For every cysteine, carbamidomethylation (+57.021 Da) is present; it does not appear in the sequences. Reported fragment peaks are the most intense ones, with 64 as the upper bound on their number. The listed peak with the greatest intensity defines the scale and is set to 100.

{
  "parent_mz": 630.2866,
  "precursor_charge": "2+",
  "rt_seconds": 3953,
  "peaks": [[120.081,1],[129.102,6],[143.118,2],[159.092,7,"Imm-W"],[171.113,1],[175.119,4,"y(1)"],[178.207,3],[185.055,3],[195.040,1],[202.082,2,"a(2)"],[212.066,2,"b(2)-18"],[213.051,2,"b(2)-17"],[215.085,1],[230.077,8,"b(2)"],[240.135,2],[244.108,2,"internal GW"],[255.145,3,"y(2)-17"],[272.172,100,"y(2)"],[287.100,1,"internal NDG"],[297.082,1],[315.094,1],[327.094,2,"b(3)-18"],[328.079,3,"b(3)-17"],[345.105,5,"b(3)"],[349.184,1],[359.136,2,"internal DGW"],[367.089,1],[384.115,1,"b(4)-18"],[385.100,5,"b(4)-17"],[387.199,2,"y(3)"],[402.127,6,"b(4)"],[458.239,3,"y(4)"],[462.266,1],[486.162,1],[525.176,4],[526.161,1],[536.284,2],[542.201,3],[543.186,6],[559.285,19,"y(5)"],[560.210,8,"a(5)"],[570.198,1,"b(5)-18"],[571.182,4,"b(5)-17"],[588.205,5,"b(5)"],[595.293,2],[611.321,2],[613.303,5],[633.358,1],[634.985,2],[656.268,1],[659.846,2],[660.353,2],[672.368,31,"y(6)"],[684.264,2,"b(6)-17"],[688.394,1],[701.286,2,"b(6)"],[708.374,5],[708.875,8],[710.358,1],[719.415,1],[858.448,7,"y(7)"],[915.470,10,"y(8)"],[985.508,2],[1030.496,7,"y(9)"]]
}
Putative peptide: DNDGWLTADPR
Certainty: very strong, 99%
Could also be: none in contention
Modifications: none; Explained intensity: 76%; Bonds covered: 9 of 10; Residues whose order the peaks leave open: D1-N2

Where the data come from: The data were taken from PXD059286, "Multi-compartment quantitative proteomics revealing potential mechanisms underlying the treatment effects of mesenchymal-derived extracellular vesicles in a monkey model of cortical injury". The sample under study is from Macaca mulatta. Proteins were digested with trypsin. Recorded with HCD fragmentation (instrument: Orbitrap Fusion Lumos).